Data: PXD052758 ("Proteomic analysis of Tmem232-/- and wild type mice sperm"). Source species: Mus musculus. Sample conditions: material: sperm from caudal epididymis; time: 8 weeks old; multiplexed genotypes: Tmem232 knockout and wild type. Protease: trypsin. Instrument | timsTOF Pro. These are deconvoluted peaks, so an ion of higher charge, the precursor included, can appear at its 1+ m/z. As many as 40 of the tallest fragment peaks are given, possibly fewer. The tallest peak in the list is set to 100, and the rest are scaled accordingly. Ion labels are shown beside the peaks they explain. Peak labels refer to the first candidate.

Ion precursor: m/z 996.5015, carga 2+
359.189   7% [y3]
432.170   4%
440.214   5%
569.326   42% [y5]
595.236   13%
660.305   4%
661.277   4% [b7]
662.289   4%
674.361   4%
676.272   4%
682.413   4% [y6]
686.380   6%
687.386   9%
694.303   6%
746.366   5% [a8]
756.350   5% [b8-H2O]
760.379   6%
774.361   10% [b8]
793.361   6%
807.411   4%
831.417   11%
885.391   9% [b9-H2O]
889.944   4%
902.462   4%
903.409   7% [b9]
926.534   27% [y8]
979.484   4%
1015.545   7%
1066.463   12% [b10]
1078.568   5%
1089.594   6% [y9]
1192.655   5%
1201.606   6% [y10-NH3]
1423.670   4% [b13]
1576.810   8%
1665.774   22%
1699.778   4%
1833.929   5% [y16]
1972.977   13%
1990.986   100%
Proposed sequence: SAGTQTDLEYPFIPLPDK
Match probability: 0.90
Modified residues: none | Chemical formula: C91H138N20O30 | Calculated mass: 1990.9888 Da | Mass error: -0.2 ppm | Intensity explained: 37% | Bonds covered: 8 of 17 | Source protein: Predicted gene, 61592 (Gm61592, A0ABA7IW14) | Residues: 97-114 | Organism: Mus musculus | Precursor neutral mass: 1990.988 Da | Order not fixed by the main ion series: S1-A2, G3-D7, P11-F12, P14-L15, P16-K18